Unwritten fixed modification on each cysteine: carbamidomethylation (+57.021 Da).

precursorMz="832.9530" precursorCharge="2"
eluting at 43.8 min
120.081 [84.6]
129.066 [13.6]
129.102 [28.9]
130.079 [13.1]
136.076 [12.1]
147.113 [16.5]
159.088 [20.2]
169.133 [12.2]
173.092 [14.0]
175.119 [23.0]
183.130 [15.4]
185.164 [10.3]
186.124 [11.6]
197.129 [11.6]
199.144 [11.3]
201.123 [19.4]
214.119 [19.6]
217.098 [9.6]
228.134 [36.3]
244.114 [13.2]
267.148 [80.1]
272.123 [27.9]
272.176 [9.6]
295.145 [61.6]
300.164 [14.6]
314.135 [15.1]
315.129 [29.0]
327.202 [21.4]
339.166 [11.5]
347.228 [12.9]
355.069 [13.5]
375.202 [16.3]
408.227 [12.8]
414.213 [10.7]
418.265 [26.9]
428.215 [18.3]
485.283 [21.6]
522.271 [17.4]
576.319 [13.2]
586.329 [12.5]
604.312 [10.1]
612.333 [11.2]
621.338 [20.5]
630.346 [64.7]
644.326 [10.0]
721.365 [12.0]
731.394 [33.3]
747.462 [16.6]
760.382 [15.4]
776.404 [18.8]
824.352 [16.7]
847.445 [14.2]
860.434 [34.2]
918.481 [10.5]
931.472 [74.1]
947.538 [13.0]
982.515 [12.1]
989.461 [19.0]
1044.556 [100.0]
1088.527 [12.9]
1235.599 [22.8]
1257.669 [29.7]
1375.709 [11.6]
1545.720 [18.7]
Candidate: FFINVLAETPDTVAK
ID confidence: 90%
Precursor mass error: +5.6 ppm; Cleavages seen: 10 of 14; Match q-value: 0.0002; Source protein: chlorophyll(ide) b reductase (LOC112274506, A0A2K1ISA5); Stretches of unproven order: P10-D11, T12-A14
Assignments:
120.081 [84.6] imm(F)
129.066 [13.6] ?
129.102 [28.9] y1-H2O
130.079 [13.1] ?
136.076 [12.1] ?
147.113 [16.5] y1
159.088 [20.2] ?
169.133 [12.2] ?
173.092 [14.0] ?
175.119 [23.0] ?
183.130 [15.4] ?
185.164 [10.3] ?
186.124 [11.6] NV-CO internal
197.129 [11.6] ?
199.144 [11.3] ?
201.123 [19.4] y2-NH3
214.119 [19.6] NV internal
217.098 [9.6] ?
228.134 [36.3] IN internal
244.114 [13.2] ?
267.148 [80.1] a2
272.123 [27.9] ?
272.176 [9.6] ?
295.145 [61.6] b2
300.164 [14.6] ?
314.135 [15.1] TPD internal
315.129 [29.0] ?
327.202 [21.4] INV internal
339.166 [11.5] ?
347.228 [12.9] ?
355.069 [13.5] ?
375.202 [16.3] FIN internal
408.227 [12.8] b3
414.213 [10.7] ?
418.265 [26.9] y4
428.215 [18.3] ?
485.283 [21.6] ?
522.271 [17.4] b4
576.319 [13.2] ?
586.329 [12.5] ?
604.312 [10.1] b5-NH3
612.333 [11.2] y6-H2O
621.338 [20.5] b5
630.346 [64.7] y6
644.326 [10.0] ?
721.365 [12.0] ?
731.394 [33.3] y7
747.462 [16.6] ?
760.382 [15.4] ?
776.404 [18.8] ?
824.352 [16.7] ?
847.445 [14.2] ?
860.434 [34.2] y8
918.481 [10.5] ?
931.472 [74.1] y9
947.538 [13.0] ?
982.515 [12.1] ?
989.461 [19.0] ?
1044.556 [100.0] y10
1088.527 [12.9] ?
1235.599 [22.8] ?
1257.669 [29.7] y12
1375.709 [11.6] ?
1545.720 [18.7] ?

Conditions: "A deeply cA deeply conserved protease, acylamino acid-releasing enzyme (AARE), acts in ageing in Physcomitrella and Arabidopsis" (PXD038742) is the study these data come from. Conditions of this sample: organism: Physcomitrella patens. Protease: trypsin. The experiment used Q Exactive as its mass spectrometer.